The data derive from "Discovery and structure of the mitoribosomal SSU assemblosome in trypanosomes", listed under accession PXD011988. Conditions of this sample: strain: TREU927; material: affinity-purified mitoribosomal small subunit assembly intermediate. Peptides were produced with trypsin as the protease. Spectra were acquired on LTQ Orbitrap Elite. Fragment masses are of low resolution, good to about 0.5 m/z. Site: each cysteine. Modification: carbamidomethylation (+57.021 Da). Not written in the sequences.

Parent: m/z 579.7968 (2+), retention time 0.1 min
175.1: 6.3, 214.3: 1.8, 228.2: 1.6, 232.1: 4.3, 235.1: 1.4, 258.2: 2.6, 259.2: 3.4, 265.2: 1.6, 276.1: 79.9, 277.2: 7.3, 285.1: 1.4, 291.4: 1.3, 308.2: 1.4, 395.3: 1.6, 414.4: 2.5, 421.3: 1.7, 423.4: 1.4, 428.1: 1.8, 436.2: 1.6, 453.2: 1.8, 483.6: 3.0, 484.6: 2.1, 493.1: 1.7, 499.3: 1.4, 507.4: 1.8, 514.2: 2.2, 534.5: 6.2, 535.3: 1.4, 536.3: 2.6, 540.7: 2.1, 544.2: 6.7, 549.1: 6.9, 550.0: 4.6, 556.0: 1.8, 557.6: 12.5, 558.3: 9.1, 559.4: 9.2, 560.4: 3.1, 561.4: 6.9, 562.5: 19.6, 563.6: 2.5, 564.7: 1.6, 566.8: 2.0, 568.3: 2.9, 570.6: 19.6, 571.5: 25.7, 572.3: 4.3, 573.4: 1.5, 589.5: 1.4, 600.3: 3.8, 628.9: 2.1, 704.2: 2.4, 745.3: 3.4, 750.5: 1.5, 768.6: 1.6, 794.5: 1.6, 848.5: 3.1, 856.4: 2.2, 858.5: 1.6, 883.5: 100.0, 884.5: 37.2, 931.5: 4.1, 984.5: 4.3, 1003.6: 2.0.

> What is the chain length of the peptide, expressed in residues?
It contains 11 residues.

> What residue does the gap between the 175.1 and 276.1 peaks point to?
Gap: 101.0 | Match: threonine (T) | Residue mass: 101.0

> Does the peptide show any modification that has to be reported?
No, none to report.

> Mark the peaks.
- 175.1: y(1)
- 258.2: y(2)-H2O
- 259.2: y(2)-NH3
- 276.1: y(2)
- 559.4: y(5)
- 560.4: y(5) isotope
- 570.6: prec-H2O^2+
- 600.3: b(6)
- 856.4: y(8)-H2O
- 883.5: b(9)
- 884.5: b(9) isotope
- 931.5: y(9)
- 984.5: b(10)

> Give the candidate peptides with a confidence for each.
ARGESVPADTR (99%)

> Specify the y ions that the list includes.
y1, y2, y5 and y9.

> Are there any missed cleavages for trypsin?
The sequence shows 1: after R2.